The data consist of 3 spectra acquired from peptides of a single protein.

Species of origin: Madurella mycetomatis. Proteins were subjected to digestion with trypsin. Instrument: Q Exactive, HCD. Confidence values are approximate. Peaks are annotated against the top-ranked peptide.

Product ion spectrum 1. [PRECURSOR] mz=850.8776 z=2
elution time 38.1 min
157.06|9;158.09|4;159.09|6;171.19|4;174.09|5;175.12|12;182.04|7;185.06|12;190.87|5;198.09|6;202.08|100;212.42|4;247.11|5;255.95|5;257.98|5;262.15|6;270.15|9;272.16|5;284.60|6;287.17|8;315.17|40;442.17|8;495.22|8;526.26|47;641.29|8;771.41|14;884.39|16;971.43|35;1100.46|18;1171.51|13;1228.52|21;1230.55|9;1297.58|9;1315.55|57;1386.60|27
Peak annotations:
| m/z | ion |
|---|---|
| 175.12 | y1 |
| 262.15 | y2 |
| 526.26 | y4 |
| 641.29 | y5 |
| 884.39 | y7 |
| 971.43 | y8 |
| 1100.46 | y9 |
| 1171.51 | y10 |
| 1228.52 | y11 |
| 1315.55 | y12 |
| 1386.60 | y13 |
| 202.08 | b2 |
| 315.17 | b3 |
| 158.09 | y1-NH3 |
| 185.06 | b2-NH3 |
| 174.09 | a2 |
| 287.17 | a3 |
| 159.09 | imm(W) |
Candidates, best first:
1. SNLASGAESGWDYTSR: 99%

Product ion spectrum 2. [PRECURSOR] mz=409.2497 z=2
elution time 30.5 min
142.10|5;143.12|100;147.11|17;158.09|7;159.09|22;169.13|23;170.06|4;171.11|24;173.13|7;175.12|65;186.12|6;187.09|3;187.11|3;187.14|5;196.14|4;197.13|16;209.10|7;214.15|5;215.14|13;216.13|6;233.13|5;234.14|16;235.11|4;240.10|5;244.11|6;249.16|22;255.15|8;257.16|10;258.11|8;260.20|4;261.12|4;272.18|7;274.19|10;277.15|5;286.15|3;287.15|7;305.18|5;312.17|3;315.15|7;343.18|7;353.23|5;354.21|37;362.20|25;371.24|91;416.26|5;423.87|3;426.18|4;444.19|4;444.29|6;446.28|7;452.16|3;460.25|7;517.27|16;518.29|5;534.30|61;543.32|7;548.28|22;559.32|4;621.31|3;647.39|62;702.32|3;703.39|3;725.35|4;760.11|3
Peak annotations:
| m/z | ion |
|---|---|
| 175.12 | y1 |
| 274.19 | y2 |
| 371.24 | y3 |
| 534.30 | y4 |
| 647.39 | y5 |
| 171.11 | b2 |
| 158.09 | y1-NH3 |
| 257.16 | y2-NH3 |
| 353.23 | y3-H2O |
| 354.21 | y3-NH3 |
| 517.27 | y4-NH3 |
| 143.12 | a2 |
| 169.13 | PV-CO internal |
| 197.13 | PV internal |
| 233.13 | YP-CO internal |
| 249.16 | IY-CO internal |
| 261.12 | YP internal |
| 277.15 | IY internal |
Candidates, best first:
1. GIIYPVR: 99%

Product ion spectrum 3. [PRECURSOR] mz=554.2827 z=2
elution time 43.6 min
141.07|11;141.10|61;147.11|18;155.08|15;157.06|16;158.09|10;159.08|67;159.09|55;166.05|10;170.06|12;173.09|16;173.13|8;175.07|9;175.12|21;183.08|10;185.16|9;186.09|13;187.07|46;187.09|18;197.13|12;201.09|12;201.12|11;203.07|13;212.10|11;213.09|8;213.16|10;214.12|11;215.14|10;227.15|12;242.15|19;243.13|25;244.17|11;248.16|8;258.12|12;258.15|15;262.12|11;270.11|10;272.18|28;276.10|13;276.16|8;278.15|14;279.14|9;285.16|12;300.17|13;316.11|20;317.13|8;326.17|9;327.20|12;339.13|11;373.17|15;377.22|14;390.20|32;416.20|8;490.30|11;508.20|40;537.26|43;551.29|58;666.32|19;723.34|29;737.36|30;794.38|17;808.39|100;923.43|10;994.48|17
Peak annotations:
| m/z | ion |
|---|---|
| 175.12 | y1 |
| 551.29 | y5 |
| 666.32 | y6 |
| 737.36 | y7 |
| 808.39 | y8 |
| 994.48 | y9 |
| 300.17 | b2 |
| 158.09 | y1-NH3 |
| 272.18 | a2 |
| 159.09 | imm(W) |
Candidates, best first:
1. IWAADTFAGR: 99%

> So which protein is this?
Trehalase (MMYC01_201791, A0A175WFJ6).

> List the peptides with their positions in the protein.
GIIYPVR (310-316), SNLASGAESGWDYTSR (329-344), IWAADTFAGR (621-630).

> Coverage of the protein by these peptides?
Of the 682 residues in the protein, the peptides cover 33, or 5%.